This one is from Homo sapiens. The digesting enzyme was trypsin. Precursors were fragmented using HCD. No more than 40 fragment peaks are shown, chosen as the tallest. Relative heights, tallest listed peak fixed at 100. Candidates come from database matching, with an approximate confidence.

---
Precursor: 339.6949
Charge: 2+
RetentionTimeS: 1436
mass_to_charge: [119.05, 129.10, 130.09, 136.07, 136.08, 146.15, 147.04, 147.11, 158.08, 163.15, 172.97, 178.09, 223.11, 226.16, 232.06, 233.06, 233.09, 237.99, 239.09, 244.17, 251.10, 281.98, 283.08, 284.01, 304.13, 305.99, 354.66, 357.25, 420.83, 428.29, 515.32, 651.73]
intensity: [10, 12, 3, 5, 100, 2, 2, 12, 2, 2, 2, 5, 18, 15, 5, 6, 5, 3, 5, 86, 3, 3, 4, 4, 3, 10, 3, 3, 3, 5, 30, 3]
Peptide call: YSALPK
Posterior probability: 0.50
Next best: YSAIPK 0.50
The sequence fits with Ile and with Leu.
Fragment annotation for the first candidate: y1-H2O = 129.10 | y1-NH3 = 130.09 | Imm-Y = 136.08 | y1 = 147.11 | a2 = 223.11 | y2-H2O = 226.16 | b2-H2O = 233.09 | y2 = 244.17 | b2 = 251.10 | b3-H2O = 304.13 | y3 = 357.25 | y4 = 428.29 | y5 = 515.32